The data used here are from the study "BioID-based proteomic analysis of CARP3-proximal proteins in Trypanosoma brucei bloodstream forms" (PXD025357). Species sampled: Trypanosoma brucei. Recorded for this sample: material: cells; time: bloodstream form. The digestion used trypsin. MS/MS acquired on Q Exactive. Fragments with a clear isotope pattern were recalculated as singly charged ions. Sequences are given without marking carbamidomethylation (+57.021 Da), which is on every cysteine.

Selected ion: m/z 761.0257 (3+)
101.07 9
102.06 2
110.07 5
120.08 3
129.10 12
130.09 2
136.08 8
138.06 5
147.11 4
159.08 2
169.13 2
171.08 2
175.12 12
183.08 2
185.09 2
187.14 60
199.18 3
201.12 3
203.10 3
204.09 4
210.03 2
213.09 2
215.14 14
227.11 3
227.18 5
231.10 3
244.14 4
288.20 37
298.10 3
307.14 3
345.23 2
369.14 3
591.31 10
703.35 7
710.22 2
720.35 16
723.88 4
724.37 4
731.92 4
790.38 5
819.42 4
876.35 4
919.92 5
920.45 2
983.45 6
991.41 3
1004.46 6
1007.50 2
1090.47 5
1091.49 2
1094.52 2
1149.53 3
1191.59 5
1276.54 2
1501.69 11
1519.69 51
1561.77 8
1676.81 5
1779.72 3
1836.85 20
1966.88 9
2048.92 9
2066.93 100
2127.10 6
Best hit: TITECDDRVPSSTVETSDIR (near certain, 99%)
Theoretical neutral mass: 2280.0540 Da
Precursor error: +0.6 ppm
Bonds covered: 14 of 19
Precursor neutral mass: 2280.055 Da
Peaks accounted for: {"immonium E": 102.06, "y1": 175.12, "int PS": 185.09, "a2": 187.14, "int TV": 201.12, "int TE-CO": 203.10, "int TE-H2O": 213.09, "b2": 215.14, "int TE": 231.10, "y2": 288.20, "y5": 591.31, "y6": 720.35, "y13(2+)": 723.88, "y7": 819.42, "y17(2+)": 983.45, "b8": 991.41, "y9": 1007.50, "y11": 1191.59, "y14": 1561.77, "y15": 1676.81, "y16": 1836.85, "y18-H2O": 2048.92, "y18": 2066.93}